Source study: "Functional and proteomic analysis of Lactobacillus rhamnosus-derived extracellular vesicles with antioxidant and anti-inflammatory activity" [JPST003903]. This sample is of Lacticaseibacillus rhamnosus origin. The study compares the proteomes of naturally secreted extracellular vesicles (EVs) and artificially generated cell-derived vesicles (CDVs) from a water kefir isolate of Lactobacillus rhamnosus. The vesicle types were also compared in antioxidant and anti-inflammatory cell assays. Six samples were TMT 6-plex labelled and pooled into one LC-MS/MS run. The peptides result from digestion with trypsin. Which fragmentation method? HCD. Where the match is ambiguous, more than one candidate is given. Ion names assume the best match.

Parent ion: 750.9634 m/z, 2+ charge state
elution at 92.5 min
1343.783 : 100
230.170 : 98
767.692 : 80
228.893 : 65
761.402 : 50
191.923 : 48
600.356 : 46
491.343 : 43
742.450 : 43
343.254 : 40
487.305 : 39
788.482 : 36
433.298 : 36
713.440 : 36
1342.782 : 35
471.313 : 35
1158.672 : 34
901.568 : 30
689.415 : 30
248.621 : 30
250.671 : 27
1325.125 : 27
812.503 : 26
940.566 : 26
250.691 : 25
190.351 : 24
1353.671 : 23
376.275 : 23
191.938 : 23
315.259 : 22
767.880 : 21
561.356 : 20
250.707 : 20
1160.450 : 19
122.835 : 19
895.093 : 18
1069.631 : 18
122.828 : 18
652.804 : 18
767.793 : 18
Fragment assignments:
mz,ion
376.275,y1 +K(tmt)
433.298,y2 +G
561.356,y3 +Q
689.415,y4 +Q
788.482,y5 +V
901.568,y6 +I
1158.672,y8 +QE
343.254,b1 +(tmt)-L
471.313,b2 +Q
600.356,b3 +E
713.440,b4 +I
812.503,b5 +V
940.566,b6 +Q
315.259,a1
742.450,precursor-NH3^2
230.170,tag ion
Ranking: {"(tmt)-LQEIVQQGK(tmt)": 0.99}
Mods: a TMT 6/10/11-plex tag on the N-terminus and a TMT 6/10/11-plex tag on K9
Elemental formula: C61[13C]8H119N15[15N]2O19
Theoretical neutral mass: 1499.9077 Da
Intensity explained: 42%
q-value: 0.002
Source protein: Chaperonin GroEL (groL, A0AAP8J127)
Peptide ends: one end was not made by the enzyme
Residues whose order the peaks leave open: none